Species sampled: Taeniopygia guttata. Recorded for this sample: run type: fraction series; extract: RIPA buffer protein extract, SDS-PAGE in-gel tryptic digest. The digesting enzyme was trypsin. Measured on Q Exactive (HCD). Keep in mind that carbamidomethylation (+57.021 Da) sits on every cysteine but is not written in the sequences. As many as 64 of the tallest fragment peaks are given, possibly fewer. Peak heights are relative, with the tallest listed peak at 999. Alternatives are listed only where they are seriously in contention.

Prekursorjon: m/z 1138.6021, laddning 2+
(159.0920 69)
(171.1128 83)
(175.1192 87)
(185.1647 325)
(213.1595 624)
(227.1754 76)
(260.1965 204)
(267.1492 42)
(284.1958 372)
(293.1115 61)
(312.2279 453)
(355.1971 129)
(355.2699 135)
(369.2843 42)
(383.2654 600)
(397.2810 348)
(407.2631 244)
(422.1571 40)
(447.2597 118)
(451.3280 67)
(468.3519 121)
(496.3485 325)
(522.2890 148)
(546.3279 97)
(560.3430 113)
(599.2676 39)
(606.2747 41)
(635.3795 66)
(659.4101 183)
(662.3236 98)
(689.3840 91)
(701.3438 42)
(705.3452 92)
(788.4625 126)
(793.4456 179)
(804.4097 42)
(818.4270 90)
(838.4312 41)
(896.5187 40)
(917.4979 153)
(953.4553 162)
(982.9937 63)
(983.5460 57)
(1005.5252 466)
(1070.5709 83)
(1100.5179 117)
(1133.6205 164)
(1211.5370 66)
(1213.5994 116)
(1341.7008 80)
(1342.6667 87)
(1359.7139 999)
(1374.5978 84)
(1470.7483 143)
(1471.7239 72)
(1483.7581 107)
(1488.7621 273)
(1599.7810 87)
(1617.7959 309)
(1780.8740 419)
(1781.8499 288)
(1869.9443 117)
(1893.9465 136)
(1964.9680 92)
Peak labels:
260.1965: y2 +LK
407.2631: y3 +F
522.2890: y4 +D
635.3795: y5 +L
793.4456: y7 +SA
1005.5252: y9 +PD
1133.6205: y10 +K
1359.7139: y12 +PE
1488.7621: y13 +E
1617.7959: y14 +E
1780.8740: y15 +Y
1893.9465: y16 +L
1964.9680: y17 +A
982.9937: y17(2+)
213.1595: b2 +VL
312.2279: b3 +V
383.2654: b4 +A
496.3485: b5 +L
659.4101: b6 +Y
788.4625: b7 +E
917.4979: b8 +E
1483.7581: b13
1869.9443: b17
689.3840: y6-NH3
1341.7008: y12-H2O
1470.7483: y13-H2O
1471.7239: y13-NH3
1599.7810: y14-H2O
185.1647: a2
355.2699: a4
468.3519: a5
171.1128: VA internal
284.1958: LVA internal
293.1115: YE internal
355.1971: PEK internal
397.2810: LVAL internal
422.1571: YEE internal
447.2597: VALY internal
599.2676: PDSALD internal
Candidate: VLVALYEEPEKPDSALDFLK
Reliability: confident
Modified residues: none
Elemental formula: C106H166N22O33
Calculated monoisotopic mass: 2275.1988 Da
Cleavages seen: 14 of 19
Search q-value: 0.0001
Organism: Taeniopygia guttata
Order taken from the database: V1-L2, P9-E10, P12-D13, S14-A15, L19-K20